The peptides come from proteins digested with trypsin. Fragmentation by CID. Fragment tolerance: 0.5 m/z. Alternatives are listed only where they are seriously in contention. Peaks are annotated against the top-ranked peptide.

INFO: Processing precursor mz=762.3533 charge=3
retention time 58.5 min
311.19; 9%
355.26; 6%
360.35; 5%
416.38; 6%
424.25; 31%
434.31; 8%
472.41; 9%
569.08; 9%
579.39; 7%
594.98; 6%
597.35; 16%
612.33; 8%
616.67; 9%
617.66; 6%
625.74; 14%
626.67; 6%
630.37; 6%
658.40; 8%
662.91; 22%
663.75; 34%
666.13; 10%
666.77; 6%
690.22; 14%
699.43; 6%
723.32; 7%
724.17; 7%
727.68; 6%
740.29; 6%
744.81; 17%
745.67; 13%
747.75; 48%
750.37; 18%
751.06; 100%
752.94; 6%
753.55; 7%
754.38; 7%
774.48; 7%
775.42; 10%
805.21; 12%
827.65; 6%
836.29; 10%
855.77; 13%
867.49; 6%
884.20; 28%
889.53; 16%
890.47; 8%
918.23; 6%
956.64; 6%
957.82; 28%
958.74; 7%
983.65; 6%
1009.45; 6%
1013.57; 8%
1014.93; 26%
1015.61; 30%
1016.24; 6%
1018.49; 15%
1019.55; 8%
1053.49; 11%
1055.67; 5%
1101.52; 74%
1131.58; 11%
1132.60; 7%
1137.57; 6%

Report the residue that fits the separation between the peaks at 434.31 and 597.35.
The distance between the peaks is 163.04, which fits the residue mass of tyrosine (Y), 163.06.

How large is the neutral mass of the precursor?
2284.038 Da, the result of (m/z minus 1.00728) times 3.

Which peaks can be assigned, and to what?
y3 +MQR (434.31), y4 +Y (597.35), y6 +EY (889.53), y7 +E (1018.49), y8 +L (1131.58), y9^2 +K (630.37), y10^2 +A (666.13), y11^2 +Y (747.75), y12^2 +D (805.21), y13^2 +T (855.77), y14^2 +G (884.20), y15^2 +F (957.82), y16^2 +D (1014.93), y4-H2O (579.39), b3-NH3 (355.26), b7-H2O (774.48), b7-NH3 (775.42), b10-H2O^2 (569.08), y6 13C (890.47), y7 13C (1019.55), y8 13C (1132.60)

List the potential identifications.
QKDFGTDYAKLEEYYMQR
Confidence: very high
Other contenders: none